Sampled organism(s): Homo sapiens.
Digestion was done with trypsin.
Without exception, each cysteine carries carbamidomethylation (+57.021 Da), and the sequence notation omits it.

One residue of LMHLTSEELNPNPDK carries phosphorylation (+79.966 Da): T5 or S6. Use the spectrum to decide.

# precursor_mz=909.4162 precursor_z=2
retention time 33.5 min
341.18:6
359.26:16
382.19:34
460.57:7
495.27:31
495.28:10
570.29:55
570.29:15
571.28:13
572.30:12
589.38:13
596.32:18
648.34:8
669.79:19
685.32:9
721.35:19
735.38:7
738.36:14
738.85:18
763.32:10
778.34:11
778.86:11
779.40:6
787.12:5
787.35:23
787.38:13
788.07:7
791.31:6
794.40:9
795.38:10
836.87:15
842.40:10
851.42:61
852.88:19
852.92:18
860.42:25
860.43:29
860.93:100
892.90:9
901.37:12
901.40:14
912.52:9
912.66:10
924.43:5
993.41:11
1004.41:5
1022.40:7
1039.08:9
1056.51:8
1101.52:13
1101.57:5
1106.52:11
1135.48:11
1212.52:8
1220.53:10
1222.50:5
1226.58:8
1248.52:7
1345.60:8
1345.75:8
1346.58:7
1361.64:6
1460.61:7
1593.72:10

The modification lies on S6, hence LMHLTS(ph)EELNPNPDK. The modification must be on S6, not on T5, to fit b5+ at 596.32 and y10+ at 1222.50.

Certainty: secure
Assigned peaks: 341.18 (y3-H2O+) | 382.19 (b3+) | 495.27 (b4+) | 570.29 (y5+) | 596.32 (b5+) | 738.36 (y13-H3PO4++) | 738.85 (y13-H3PO4++ isotope) | 763.32 (b6+) | 778.34 (y13-H2O++) | 778.86 (b13++) | 779.40 (y7-H2O+) | 787.35 (y13++) | 787.38 (b14-H3PO4++) | 794.40 (b7-H3PO4+) | 852.88 (y14++) | 860.42 (precursor-H3PO4++) | 1222.50 (y10+) | 1248.52 (b10+) | 1345.60 (b11+) | 1361.64 (b12-H3PO4+)